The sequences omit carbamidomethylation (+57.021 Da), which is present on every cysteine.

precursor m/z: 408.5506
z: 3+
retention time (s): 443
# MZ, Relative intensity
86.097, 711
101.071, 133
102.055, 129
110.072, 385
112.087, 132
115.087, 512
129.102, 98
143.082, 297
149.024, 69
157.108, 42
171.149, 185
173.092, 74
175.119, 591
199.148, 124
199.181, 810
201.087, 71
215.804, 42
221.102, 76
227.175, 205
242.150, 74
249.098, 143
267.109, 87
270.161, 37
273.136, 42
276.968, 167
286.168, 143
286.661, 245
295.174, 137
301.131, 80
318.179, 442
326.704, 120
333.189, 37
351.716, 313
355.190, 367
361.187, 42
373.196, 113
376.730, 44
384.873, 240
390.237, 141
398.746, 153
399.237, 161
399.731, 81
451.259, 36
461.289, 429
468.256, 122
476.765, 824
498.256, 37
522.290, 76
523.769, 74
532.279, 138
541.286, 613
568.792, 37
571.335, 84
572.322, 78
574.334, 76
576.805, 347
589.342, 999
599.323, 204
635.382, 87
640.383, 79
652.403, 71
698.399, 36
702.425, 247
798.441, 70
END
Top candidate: AAEHYLAHRR 0.99
Modified residues: none | Share of listed intensity explained: 46% | Protein: Hydrolase (FRAAL6554, Q0RBK7) | Location: 212-221 | Protein's organism: Frankia alni | Observed mass: 1222.630 Da
Annotation: {"476.765": "y7^2", "86.097": "Imm-L/I", "541.286": "y8^2", "175.119": "y1", "115.087": "a2", "318.179": "y7^3", "110.072": "Imm-H", "576.805": "y9^2", "143.082": "b2", "384.873": "y9^3", "532.279": "y8-H2O^2", "112.087": "Imm-R-NH3", "102.055": "Imm-E", "468.256": "y7-NH3^2", "326.704": "y5^2", "522.290": "y4-NH3", "652.403": "y5", "798.441": "y6-NH3", "157.108": "y1-H2O", "270.161": "y4^2"}

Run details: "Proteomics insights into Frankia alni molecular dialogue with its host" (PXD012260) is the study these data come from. Species of origin: Frankia alni ACN14a. Experimental condition: strain: ACN14a. Peptides were produced with trypsin as the protease. Acquisition was done on Q Exactive.